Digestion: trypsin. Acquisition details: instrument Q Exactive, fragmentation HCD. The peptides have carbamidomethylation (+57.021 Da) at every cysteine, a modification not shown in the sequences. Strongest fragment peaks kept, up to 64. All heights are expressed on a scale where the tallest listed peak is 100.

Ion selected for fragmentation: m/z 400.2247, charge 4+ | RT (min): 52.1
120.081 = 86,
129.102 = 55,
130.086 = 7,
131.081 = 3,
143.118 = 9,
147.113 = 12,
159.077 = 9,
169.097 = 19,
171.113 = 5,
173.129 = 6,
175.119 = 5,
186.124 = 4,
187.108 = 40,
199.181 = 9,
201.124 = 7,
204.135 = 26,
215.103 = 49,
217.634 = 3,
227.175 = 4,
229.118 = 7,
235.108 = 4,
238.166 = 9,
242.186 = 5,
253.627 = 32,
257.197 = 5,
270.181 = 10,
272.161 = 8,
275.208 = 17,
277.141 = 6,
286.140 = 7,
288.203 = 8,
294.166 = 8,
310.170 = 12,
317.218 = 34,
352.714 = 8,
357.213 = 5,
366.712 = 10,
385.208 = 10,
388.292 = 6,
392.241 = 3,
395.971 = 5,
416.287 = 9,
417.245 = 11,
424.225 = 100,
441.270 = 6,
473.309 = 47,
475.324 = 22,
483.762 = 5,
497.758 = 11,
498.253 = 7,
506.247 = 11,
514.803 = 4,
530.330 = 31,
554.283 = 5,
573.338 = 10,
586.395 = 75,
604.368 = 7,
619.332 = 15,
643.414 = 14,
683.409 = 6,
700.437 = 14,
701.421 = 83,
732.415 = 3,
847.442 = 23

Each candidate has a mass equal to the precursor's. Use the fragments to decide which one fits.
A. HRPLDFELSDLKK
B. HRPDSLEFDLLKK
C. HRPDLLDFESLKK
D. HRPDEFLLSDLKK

The peptide is HRPDLLDFESLKK (C).

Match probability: 99%
Ions assigned:
Imm-F: 120.08
y1-H2O: 129.10
y1-NH3: 130.09
y1: 147.11
internal SL-CO: 173.13
b3-H2O++: 187.11
internal LL-CO: 199.18
internal SL: 201.12
internal LL: 227.18
internal DL: 229.12
y4++: 238.17
internal LK: 242.19
b4++: 253.63
y2-H2O: 257.20
y2: 275.21
b2-NH3: 277.14
b2: 294.17
b5++: 310.17
b6++: 366.71
y3: 388.29
p-NH3++++: 395.97
b7++: 424.23
y4: 475.32
b8++: 497.76
b4: 506.25
internal PDLLD: 554.28
y5: 604.37
b5: 619.33
b6: 732.42
b7: 847.44
Probably co-isolated: VDLGVLGK (2+, m/z 400.75): y2 204.14, b2 215.10, y3 317.22, b4 385.21, y4 416.29, y5 473.31, y6 586.40, y7 701.42